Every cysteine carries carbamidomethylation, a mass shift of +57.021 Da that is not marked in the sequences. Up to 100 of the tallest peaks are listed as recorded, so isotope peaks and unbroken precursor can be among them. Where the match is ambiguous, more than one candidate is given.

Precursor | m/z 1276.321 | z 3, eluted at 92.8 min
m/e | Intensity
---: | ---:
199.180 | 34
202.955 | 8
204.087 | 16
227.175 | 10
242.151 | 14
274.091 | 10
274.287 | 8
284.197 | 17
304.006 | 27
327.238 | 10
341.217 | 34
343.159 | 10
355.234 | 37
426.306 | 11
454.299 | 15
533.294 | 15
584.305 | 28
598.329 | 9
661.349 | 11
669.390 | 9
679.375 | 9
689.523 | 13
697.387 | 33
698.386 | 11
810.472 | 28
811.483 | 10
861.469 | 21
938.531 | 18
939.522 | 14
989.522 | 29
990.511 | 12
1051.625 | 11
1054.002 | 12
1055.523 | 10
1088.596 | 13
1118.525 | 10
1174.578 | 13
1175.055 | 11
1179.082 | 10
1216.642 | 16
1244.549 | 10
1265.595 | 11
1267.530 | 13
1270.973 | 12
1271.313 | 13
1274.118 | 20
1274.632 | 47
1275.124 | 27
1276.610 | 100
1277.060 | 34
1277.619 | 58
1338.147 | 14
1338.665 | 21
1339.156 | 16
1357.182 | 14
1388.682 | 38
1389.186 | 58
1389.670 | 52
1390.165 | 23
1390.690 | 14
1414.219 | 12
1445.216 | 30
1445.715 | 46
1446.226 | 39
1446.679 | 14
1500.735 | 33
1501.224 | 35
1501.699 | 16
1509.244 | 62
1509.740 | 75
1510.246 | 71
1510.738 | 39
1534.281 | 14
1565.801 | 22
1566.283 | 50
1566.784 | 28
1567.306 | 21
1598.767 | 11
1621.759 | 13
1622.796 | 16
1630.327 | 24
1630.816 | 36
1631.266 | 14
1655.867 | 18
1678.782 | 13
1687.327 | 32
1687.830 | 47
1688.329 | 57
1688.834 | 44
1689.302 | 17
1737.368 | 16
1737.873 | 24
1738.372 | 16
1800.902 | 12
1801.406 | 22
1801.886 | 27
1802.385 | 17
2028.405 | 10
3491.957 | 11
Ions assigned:
| m/z | ion |
|---|---|
| 533.294 | y(5) |
| 661.349 | y(6) |
| 861.469 | y(8) |
| 989.522 | y(9) |
| 1088.596 | y(10) |
| 1216.642 | y(12) |
| 1621.759 | y(15) |
| 1174.578 | y(21)++ |
| 1274.118 | y(23)++ |
| 1338.147 | y(24)++ |
| 1388.682 | y(25)++ |
| 1445.216 | y(26)++ |
| 1509.244 | y(27)++ |
| 1565.801 | y(28)++ |
| 1687.327 | y(30)++ |
| 1800.902 | y(33)++ |
| 227.175 | b(2) |
| 284.197 | b(3) |
| 355.234 | b(4) |
| 454.299 | b(5) |
| 697.387 | b(7) |
| 810.472 | b(8) |
| 938.531 | b(9) |
| 1051.625 | b(10) |
| 1265.595 | y(23)-NH3++ |
| 1500.735 | y(27)-NH3++ |
| 679.375 | b(7)-H2O |
| 199.180 | a(2) |
| 327.238 | a(4) |
| 426.306 | a(5) |
| 669.390 | a(7) |
| 242.151 | QI internal |
| 341.217 | IGAV internal |
| 343.159 | VDQ internal |
| 698.386 | b(7) isotope |
| 811.483 | b(8) isotope |
| 1389.186 | y(25)++ isotope |
| 1445.715 | y(26)++ isotope |
| 1446.226 | y(26)++ 2nd isotope |
| 1509.740 | y(27)++ isotope |
| 1510.246 | y(27)++ 2nd isotope |
| 1510.738 | y(27)++ 3rd isotope |
| 1687.830 | y(30)++ isotope |
| 1688.329 | y(30)++ 2nd isotope |
| 1688.834 | y(30)++ 3rd isotope |
| 1801.406 | y(33)++ isotope |
Proposed sequence: IIGAVDQIQLTQAQLEERQAEM(+15.99)EGAVQSIQGELSK
How sure: very high
Modifications: oxidation on M22; Chemical formula: C161H272N46O59S; Theoretical neutral mass: 3825.9418 Da; Matched intensity: 52%; Cleavages seen: 18 of 34; Protein match: Caveolae associated protein 1 (CAVIN1, E1BNE7); Order not shown by the fragments: D6-Q7, A13-Q14, L15-A20, E21-E23, G24-A25, S28-I29, G31-K35

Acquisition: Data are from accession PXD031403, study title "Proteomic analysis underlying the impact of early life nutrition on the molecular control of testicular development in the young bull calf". organism=Bos taurus. Experimental condition: material: testes parenchyma. Digestion of the proteins employed trypsin. Instrument: Q Exactive, HCD.